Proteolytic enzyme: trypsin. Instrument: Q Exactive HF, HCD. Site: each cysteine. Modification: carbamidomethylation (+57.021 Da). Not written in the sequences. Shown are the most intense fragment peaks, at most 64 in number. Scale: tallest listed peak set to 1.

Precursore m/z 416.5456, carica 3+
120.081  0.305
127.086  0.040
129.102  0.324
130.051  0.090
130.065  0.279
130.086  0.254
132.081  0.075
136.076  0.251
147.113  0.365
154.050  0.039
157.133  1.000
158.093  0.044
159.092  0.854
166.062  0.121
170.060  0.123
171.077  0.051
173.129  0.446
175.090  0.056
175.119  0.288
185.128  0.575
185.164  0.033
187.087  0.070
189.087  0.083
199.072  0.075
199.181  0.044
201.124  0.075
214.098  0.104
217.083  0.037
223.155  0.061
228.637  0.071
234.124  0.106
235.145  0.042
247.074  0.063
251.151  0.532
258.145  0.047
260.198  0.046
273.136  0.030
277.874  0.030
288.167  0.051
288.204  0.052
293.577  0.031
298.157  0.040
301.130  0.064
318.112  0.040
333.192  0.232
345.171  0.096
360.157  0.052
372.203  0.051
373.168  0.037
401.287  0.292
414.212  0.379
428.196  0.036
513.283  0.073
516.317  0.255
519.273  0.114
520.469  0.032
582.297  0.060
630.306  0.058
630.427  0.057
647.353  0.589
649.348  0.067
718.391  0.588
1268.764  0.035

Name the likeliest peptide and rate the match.
LHYVSEWWK
Estimated confidence: near certain

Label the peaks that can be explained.
147.113	y1
333.192	y2
519.273	y3
251.151	b2
414.212	b3
513.283	b4
129.102	y1-H2O
130.086	y1-NH3
630.306	y4-H2O
223.155	a2
136.076	imm(Y)
159.092	imm(W)
Another precursor seems to contribute: IAMDLLR/2 at m/z 416.24, with y1 175.119, b2 185.128, y2 288.204, y3 401.287, y4 516.317, y5 647.353, y6 718.391